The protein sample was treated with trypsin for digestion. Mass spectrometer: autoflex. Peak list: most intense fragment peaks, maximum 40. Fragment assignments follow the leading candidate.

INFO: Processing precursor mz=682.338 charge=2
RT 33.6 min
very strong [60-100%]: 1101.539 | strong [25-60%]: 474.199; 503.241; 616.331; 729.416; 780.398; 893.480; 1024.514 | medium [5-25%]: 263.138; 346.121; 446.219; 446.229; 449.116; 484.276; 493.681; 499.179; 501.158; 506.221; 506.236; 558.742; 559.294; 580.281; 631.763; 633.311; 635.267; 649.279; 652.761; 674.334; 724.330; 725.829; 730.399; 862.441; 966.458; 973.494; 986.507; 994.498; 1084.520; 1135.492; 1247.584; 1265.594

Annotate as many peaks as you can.
446.229: y4; 503.241: y5; 616.331: y6; 729.416: y7; 986.507: y9; 1101.539: y10; 263.138: b2; 506.221: b4; 635.267: b5; 1247.584: y11-NH3; 1084.520: b10-H2O; 484.276: int QELL

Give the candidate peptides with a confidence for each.
1. VYDQELLGPSDK (confident)

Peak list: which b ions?
b2, b4 and b5.

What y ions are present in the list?
y4, y5, y6, y7, y9 and y10.

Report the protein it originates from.
MICOS complex subunit MIC13 (MICOS13, Q5XKP0), residues 25 to 36.